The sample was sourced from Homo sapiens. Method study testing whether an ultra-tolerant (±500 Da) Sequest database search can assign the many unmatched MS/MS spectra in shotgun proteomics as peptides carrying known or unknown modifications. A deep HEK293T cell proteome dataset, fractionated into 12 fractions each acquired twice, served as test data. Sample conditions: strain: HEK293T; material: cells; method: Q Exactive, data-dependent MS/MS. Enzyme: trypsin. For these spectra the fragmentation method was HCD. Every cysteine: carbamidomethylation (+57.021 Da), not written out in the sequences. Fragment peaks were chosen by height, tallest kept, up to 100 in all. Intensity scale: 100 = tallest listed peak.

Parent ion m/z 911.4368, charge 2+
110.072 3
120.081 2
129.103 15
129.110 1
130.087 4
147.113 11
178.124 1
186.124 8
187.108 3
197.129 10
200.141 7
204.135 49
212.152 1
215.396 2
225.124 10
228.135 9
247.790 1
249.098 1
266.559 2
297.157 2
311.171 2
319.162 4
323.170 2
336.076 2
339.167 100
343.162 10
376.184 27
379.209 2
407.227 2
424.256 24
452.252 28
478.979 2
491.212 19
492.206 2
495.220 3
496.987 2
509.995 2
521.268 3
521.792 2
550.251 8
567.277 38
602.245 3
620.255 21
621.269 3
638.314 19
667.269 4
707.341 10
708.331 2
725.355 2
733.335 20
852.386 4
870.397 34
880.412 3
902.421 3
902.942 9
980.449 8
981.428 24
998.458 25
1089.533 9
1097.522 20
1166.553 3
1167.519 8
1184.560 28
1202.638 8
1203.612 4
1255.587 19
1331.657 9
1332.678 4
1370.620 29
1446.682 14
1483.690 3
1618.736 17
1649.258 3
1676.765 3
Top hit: (pyro)-QLNLDASVQHLEDGDGK
Estimated confidence: 0.99
Mods: cyclisation to pyroglutamate on the N-terminus | Molecular formula: C76H120N22O30 | Cleavages seen: 15 of 16 | Precursor neutral mass: 1820.859 Da | Residues the ladder does not order: Q1-L2
Fragment assignments:
- 147.113: y1
- 204.135: y2
- 319.162: y3
- 376.184: y4
- 491.212: y5
- 620.255: y6
- 733.335: y7
- 870.397: y8
- 998.458: y9
- 1097.522: y10
- 1184.560: y11
- 1255.587: y12
- 1370.620: y13
- 1483.690: y14
- 225.124: b2
- 339.167: b3
- 452.252: b4
- 567.277: b5
- 638.314: b6
- 725.355: b7
- 1089.533: b10
- 1331.657: b12
- 1446.682: b13
- 1618.736: b15
- 129.103: y1-H2O
- 130.087: y1-NH3
- 186.124: y2-H2O
- 187.108: y2-NH3
- 602.245: y6-H2O
- 852.386: y8-H2O
- 980.449: y9-H2O
- 981.428: y9-NH3
- 1166.553: y11-H2O
- 1167.519: y11-NH3
- 550.251: b5-NH3
- 707.341: b7-H2O
- 708.331: b7-NH3
- 197.129: a2
- 311.171: a3
- 424.256: a4
- 902.421: prec-H2O^2
- 200.141: LN-CO internal
- 228.135: LN internal
- 343.162: NLD internal
- 379.209: QHL internal
- 495.220: HLED internal
- 110.072: imm. H